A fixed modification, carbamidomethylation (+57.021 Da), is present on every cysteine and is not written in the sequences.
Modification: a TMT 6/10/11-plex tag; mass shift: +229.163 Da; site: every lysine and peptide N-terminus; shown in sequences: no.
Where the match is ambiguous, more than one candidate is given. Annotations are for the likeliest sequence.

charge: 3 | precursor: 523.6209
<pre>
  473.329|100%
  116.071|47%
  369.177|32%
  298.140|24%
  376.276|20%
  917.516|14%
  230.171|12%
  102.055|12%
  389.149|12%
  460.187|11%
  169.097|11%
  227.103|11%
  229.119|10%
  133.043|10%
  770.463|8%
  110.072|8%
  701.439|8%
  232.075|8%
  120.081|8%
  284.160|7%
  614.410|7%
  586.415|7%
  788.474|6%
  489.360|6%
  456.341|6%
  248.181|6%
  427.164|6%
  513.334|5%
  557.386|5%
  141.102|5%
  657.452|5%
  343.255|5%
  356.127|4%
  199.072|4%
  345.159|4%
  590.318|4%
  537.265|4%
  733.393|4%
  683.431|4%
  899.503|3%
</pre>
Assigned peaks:
y1	116.071
y3	284.160
b1	343.255
b2	456.341
b3	557.386
b4	614.410
b5	701.439
b6	788.474
b7	917.516
y2-H2O	169.097
y6-H2O	537.265
b5-H2O	683.431
b6-H2O	770.463
b7-H2O	899.503
a4	586.415
PEA internal	298.140
PEAA internal	369.177
imm(E)	102.055
intact tag	230.171
Potential peptides:
- ILTGSSEPEAAPAP (almost certain)
Modified residues: only the fixed ones; Mass error: +7.1 ppm; Bonds covered: 9 of 13; From protein: ProSAAS (Pcsk1n, Q9QXU9); Termini: one end was not made by the enzyme; Residues whose order the peaks leave open: P8-A11, P12-A13

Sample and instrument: Sample organism: Rattus norvegicus. Sample details: material: adenohypophysis; multiplexed conditions: negative control and GnRH (gonadorelin) treated. Enzyme: trypsin. Spectra from Q Exactive HF, fragmentation method HCD.